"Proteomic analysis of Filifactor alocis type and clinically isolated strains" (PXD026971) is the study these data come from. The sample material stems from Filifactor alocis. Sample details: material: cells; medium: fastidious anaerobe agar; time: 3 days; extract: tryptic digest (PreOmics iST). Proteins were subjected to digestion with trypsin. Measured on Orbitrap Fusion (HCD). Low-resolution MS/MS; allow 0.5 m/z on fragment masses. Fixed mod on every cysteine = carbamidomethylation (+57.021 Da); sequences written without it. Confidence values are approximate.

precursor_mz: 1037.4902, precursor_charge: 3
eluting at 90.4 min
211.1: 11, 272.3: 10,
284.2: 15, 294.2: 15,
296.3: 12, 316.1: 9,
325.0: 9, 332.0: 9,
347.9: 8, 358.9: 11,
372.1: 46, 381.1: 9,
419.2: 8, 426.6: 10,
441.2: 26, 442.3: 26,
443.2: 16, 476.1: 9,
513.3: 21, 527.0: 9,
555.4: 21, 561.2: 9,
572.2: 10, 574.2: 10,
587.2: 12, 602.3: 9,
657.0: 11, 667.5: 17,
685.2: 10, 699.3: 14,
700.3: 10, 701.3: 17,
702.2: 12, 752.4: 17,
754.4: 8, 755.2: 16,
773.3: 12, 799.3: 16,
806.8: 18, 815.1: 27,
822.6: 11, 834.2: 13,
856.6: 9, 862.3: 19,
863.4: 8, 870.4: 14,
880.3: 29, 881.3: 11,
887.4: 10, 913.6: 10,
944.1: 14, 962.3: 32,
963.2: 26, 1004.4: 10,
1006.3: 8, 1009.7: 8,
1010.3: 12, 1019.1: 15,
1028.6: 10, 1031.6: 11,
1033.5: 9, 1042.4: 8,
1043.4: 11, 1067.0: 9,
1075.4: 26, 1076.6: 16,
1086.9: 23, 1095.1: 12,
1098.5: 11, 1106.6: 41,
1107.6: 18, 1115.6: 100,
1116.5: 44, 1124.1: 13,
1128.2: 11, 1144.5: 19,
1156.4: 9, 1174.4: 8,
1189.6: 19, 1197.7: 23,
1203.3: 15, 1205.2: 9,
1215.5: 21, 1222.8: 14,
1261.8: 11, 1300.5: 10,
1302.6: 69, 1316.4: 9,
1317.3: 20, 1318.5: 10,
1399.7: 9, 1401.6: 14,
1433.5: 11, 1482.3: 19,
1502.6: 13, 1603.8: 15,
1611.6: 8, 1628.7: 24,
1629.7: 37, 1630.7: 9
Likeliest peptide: QLM[+15.9949]AEAGYPDGQGFPTIELLYNTNEGHK as its M+1 isotope, probability 65%; or QLM[+15.9949]AEAGYPDGQGFPTIELLYN[+0.9840]TNEGHK, probability 15%
What each peak is, taking the likeliest candidate: 1115.6: y20++, 372.1: b3-NH3, 1106.6: y20-H2O++, 962.3: y8, 880.3: b8, 815.1: y14++, 1075.4: y9, 1628.7: y14, 1482.3: b27++ or y27-H2O++, 799.3: y7, 1076.6: y9 isotope, 284.2: y2, 881.3: b8 isotope, 572.2: b5-NH3, 685.2: y6, 1300.5: y11-NH3, 1316.4: b13-H2O, 561.2: a5, 1156.4: b21++, 1067.0: y19++, 1009.7: y18++